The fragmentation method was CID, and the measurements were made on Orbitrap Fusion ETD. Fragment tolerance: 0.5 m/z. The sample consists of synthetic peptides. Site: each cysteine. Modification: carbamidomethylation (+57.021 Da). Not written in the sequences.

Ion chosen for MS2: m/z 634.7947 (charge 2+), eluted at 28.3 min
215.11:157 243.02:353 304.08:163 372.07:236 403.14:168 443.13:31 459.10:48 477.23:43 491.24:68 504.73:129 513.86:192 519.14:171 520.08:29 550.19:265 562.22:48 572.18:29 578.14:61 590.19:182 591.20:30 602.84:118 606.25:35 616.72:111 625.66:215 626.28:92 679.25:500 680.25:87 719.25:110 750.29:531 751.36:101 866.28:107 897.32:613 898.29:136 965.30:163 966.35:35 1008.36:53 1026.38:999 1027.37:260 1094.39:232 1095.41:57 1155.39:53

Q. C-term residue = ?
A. R (arginine).

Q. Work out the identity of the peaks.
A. 304.08: y2 +ER, 403.14: y3 +V, 550.19: y4 +M[Oxidation], 679.25: y5 +E, 750.29: y6 +A, 897.32: y7 +F, 1026.38: y8 +E, 513.86: y8^2, 1155.39: y9 +E, 578.14: y9^2, 243.02: b2 +IE, 372.07: b3 +E, 519.14: b4 +F, 590.19: b5 +A, 719.25: b6 +E, 866.28: b7 +M[Oxidation], 965.30: b8 +V, 1094.39: b9 +E, 1008.36: y8-H2O, 504.73: y8-H2O^2, 572.18: b5-H2O, 215.11: a2, 491.24: a4, 562.22: a5, 625.66: precursor-H2O^2, 520.08: b4 13C, 591.20: b5 13C, 680.25: y5 13C, 751.36: y6 13C, 898.29: y7 13C, 966.35: b8 13C, 1027.37: y8 13C, 1095.41: b9 13C

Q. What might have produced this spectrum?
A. IEEFAEM[Oxidation]VER
Confidence: 99%
Close rivals: none in contention

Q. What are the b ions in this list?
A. b2, b3, b4, b5, b6, b7, b8 and b9.

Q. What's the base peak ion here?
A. m/z 1026.38 corresponds to y8, i.e. the last 8 residues (EFAEMVER), charge 1+.

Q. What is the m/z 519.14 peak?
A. The ion b4 accounts for m/z 519.14: the first 4 residues (IEEF), charge 1+.